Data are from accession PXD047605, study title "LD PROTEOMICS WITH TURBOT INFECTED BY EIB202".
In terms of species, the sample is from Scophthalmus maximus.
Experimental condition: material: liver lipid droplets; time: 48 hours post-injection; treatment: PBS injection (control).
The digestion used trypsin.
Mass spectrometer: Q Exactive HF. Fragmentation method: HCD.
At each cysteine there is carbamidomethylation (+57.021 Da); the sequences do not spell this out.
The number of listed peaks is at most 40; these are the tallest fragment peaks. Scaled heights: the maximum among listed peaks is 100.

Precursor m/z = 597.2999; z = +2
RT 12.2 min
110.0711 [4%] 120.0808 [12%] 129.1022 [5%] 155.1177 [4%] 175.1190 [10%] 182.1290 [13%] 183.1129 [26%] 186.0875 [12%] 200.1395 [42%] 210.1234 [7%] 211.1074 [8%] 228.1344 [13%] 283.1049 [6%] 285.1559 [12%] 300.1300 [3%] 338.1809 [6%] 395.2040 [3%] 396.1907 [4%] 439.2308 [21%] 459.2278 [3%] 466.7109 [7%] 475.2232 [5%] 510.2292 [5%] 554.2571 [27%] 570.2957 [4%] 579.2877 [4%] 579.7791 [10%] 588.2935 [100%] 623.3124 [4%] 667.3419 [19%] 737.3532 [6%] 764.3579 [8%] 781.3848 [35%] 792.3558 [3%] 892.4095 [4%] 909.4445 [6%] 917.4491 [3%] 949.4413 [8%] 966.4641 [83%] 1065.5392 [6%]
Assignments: 175.1190 = y1, 186.0875 = int GQ, 200.1395 = a2, 210.1234 = b2-H2O, 211.1074 = b2-NH3, 228.1344 = b2, 285.1559 = b3, 300.1300 = int GQN, 338.1809 = y2, 395.2040 = b4-H2O, 396.1907 = b4-NH3, 439.2308 = y3, 475.2232 = y8-NH3 2+, 510.2292 = b5-NH3, 554.2571 = y4, 588.2935 = precursor-H2O 2+, 623.3124 = b6-NH3, 667.3419 = y5, 737.3532 = b7-H2O, 764.3579 = y6-NH3, 781.3848 = y6, 892.4095 = y7-NH3, 909.4445 = y7, 949.4413 = y8-NH3, 966.4641 = y8, 1065.5392 = y9
Proposed sequence: QVGQNLDTYR, 0.99
Modifications: none
Calculated mass: 1192.5836 Da
Mass error: +1.3 ppm
Explained intensity: 82%
Cleavages seen: 9 of 9
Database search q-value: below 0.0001
Neutral mass: 1192.585 Da